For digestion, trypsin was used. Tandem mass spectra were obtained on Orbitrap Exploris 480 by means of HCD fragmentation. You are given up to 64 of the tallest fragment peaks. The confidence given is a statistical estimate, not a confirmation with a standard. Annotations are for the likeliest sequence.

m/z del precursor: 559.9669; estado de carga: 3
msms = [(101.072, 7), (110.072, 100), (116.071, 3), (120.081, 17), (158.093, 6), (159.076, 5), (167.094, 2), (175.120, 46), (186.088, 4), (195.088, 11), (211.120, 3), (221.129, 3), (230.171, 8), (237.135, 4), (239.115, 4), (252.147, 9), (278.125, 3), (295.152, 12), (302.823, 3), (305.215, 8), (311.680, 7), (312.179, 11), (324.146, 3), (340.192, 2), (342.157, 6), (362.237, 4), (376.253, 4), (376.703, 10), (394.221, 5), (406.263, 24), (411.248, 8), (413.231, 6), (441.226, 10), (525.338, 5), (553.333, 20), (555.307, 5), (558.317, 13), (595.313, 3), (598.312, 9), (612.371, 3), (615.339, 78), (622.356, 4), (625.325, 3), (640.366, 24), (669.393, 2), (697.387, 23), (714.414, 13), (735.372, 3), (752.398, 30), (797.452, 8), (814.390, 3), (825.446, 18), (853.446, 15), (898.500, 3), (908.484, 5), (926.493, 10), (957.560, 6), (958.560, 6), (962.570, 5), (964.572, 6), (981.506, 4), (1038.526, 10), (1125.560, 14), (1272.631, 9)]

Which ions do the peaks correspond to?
{"y1": 175.120, "y2": 312.179, "y3": 411.248, "y4": 558.317, "y5": 615.339, "y6": 752.398, "y6²⁺": 376.703, "y7": 853.446, "y8": 981.506, "y9": 1038.526, "y10": 1125.560, "y11": 1272.631, "b1": 406.263, "b2": 553.333, "b3": 640.366, "b4": 697.387, "b5": 825.446, "b6": 926.493, "y1-NH3": 158.093, "y2-NH3": 295.152, "y3-NH3": 394.221, "y5-NH3": 598.312, "y6-NH3": 735.372, "b3-H2O": 622.356, "b6-H2O": 908.484, "b9-H2O²⁺": 625.325, "a2": 525.338, "a3": 612.371, "a4": 669.393, "a5": 797.452, "a6": 898.500, "int. HG-CO": 167.094, "int. GQ": 186.088, "int. HG": 195.088, "int. TH-CO": 211.120, "int. VH": 237.135, "int. TH": 239.115, "int. HGF": 342.157, "int. HGFV": 441.226, "imm. Q": 101.072, "imm. H": 110.072, "imm. F": 120.081, "tag ion": 305.215}

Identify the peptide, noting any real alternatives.
[TMTpro]-TFSGQTHGFVHR (prob. 99%)

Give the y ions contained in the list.
y1, y2, y3, y4, y5, y6, y7, y8, y9, y10 and y11.